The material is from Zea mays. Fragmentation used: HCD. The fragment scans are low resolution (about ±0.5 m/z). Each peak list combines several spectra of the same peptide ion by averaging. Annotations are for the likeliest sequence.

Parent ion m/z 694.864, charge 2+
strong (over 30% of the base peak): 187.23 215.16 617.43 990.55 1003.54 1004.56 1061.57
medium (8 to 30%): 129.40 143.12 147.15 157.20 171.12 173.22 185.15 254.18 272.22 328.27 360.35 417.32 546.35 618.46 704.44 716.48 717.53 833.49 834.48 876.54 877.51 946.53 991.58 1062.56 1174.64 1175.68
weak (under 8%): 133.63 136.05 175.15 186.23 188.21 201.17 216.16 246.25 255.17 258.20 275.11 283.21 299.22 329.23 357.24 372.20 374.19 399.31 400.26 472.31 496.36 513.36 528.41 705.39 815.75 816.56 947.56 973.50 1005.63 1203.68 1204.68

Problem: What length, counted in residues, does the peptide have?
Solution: The peptide has 13 residues.

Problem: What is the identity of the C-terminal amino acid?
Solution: K, lysine.

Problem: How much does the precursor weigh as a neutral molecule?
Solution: 1387.713 Da; that is (m/z − 1.00728) times 2.

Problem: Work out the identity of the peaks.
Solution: 147.15 y(1), 187.23 a(2), 215.16 b(2), 246.25 y(2), 328.27 b(3), 360.35 y(3), 400.26 y(4)-NH3, 417.32 y(4), 496.36 b(5)-NH3, 513.36 b(5), 528.41 y(5)-H2O, 546.35 y(5), 617.43 y(6), 618.46 y(6) isotope, 716.48 y(7), 717.53 y(7) isotope, 876.54 y(8), 877.51 y(8) isotope, 973.50 y(9)-NH3, 990.55 y(9), 991.58 y(9) isotope, 1061.57 y(10), 1062.56 y(10) isotope, 1174.64 y(11), 1175.68 y(11) isotope

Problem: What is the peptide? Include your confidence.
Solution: TLLANC[+57.0215]VAEGNVK
Probability: 0.99
Alternative assignments: none found

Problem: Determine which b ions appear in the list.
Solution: b2, b3 and b5.

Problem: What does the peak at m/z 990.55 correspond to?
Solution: m/z 990.55, ion y(9), the last 9 residues (NCVAEGNVK), charge 1+.